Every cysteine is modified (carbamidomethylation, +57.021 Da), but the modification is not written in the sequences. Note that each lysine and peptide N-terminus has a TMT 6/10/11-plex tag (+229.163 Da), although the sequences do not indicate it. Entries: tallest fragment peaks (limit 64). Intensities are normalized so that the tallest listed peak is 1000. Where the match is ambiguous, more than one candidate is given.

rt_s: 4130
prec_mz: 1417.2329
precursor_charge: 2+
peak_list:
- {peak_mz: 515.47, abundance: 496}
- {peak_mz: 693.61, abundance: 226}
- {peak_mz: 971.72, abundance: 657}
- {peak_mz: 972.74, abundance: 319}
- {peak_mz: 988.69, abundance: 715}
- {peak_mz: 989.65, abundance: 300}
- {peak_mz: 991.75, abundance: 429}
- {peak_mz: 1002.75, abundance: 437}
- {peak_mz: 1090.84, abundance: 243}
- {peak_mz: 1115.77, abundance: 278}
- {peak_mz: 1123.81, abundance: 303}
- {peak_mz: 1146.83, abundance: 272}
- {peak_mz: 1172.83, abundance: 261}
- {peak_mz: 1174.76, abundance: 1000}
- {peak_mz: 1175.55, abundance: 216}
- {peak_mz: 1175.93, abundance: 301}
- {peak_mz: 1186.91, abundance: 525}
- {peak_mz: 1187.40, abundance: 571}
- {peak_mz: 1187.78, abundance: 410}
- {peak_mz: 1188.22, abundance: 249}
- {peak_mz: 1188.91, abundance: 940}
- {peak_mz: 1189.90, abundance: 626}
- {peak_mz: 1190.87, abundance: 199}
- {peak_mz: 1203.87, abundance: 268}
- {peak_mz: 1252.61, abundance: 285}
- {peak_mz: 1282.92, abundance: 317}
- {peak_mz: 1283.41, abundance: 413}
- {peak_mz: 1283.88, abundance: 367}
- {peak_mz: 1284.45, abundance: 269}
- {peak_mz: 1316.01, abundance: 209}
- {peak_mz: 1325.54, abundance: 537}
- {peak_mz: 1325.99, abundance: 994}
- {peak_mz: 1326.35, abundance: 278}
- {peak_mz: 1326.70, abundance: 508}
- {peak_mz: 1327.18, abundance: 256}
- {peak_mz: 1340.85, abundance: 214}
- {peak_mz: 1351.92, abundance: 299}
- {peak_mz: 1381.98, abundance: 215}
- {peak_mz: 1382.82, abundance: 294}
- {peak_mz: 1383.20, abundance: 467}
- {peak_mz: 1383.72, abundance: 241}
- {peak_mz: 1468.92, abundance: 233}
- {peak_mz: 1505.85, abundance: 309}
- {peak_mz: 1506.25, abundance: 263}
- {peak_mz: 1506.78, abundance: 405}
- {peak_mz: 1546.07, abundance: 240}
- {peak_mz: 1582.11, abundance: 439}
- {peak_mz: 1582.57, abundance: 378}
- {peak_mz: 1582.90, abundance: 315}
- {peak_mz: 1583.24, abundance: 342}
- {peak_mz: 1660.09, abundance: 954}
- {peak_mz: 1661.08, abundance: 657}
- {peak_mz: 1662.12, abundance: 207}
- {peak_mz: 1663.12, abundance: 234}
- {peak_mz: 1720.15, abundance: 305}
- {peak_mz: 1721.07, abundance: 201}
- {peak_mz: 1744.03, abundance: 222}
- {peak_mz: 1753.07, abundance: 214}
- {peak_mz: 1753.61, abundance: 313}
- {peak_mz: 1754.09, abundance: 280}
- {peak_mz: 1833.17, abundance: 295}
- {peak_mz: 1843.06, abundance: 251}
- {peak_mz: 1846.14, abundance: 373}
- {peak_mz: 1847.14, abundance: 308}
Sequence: IGN[+0.9840]WTGEWPETEIVANLWMK, probability 75%; else something unlisted, probability 25%
Annotation:
693.61  y3+ +WMK
991.75  y6+ +ANL
1090.84  y7+ +V
1203.87  y8+ +I
1660.09  y12+
1846.14  y13+ +W
515.47  b3+ +IGN[+0.9840]
988.69  b7+
1174.76  b8+ +W
1744.03  b13+
1843.06  b14+ +V
1546.07  y11-NH3+
971.72  b7-NH3+
1382.82  b10-H2O+
1146.83  a8+
972.74  b7-NH3+ isotope
989.65  b7+ isotope
1661.08  y12+ isotope
1847.14  y13+ isotope

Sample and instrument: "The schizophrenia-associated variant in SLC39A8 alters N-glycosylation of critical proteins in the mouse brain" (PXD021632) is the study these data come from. Sample from Mus musculus. The study asks whether the schizophrenia-associated A391T variant of the manganese transporter SLC39A8 changes protein N-glycosylation in the brain, using homozygous knock-in mice compared with wild type. Cortex N-glycopeptides from several mice were enriched, TMT-labelled, pooled and fractionated by high-pH reversed phase. These runs are fractions of one multiplexed pool. Experimental condition: material: cerebral cortex; time: adult; extract: N-glycopeptides (HILIC and multi-lectin enrichment, PNGase F deglycosylated); fraction: 13. Digestion was done with trypsin. Which instrument and fragmentation? Orbitrap Fusion Lumos and CID. MS2 resolution: low (0.5 m/z tolerance).